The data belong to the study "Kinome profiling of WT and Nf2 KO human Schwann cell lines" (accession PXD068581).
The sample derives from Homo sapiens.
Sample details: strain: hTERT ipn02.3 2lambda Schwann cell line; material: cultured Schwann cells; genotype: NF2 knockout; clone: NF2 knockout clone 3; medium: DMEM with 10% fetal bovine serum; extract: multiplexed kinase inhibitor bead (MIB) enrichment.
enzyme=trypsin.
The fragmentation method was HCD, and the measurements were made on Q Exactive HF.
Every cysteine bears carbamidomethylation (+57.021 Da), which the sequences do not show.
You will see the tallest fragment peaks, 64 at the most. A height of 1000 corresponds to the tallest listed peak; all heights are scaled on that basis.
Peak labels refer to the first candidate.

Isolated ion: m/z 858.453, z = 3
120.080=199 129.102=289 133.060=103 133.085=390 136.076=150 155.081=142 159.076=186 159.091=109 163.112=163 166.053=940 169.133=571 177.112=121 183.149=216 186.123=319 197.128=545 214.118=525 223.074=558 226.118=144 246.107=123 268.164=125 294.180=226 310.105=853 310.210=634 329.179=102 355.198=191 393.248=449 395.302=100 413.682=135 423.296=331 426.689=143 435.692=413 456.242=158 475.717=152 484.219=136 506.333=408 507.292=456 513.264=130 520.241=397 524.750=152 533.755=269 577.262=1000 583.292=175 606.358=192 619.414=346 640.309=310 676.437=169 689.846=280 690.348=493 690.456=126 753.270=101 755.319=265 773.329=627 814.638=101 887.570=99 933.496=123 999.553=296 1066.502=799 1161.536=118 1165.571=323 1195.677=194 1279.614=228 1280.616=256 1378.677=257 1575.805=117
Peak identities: 166.053 y1; 223.074 y2; 310.105 y3; 520.241 y5; 577.262 y6; 690.348 y7; 999.553 y10; 1195.677 y12; 773.329 b7; 435.692 b8++; 484.219 b9++; 1066.502 b10; 533.755 b10++; 1165.571 b11; 583.292 b11++; 1279.614 b12; 640.309 b12++; 1378.677 b13; 689.846 b13++; 159.076 y2-CH4SO; 246.107 y3-CH4SO; 456.242 y5-CH4SO; 513.264 y6-CH4SO; 755.319 b7-H2O; 426.689 b8-H2O++; 524.750 b10-H2O++; 933.496 b18-H2O++; 155.081 int. GP; 169.133 int. PV-CO; 186.123 int. VN-CO; 197.128 int. PV; 214.118 int. VN; 268.164 int. IGP; 294.180 int. PPV; 310.210 int. PVL; 355.198 int. KPE; 393.248 int. PPVV; 423.296 int. PVLI; 506.333 int. PVPVL; 507.292 int. PPVVN; 606.358 int. PPVVNV; 619.414 int. PVPVLI; 1280.616 b12 isotope
Top hit: DSDKPETPPVVNVPVPVLIGPISGM[Oxidation] 99%
Modifications: oxidation on M25
Elemental formula: C115H189N27O37S
Calculated mass: 2572.3458 Da
Intensity explained: 83%
Backbone bonds with an ion: 14 of 24
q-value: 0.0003
Species: Homo sapiens
Order taken from the database: D1-T7, P14-V15, P16-L18, P21-I22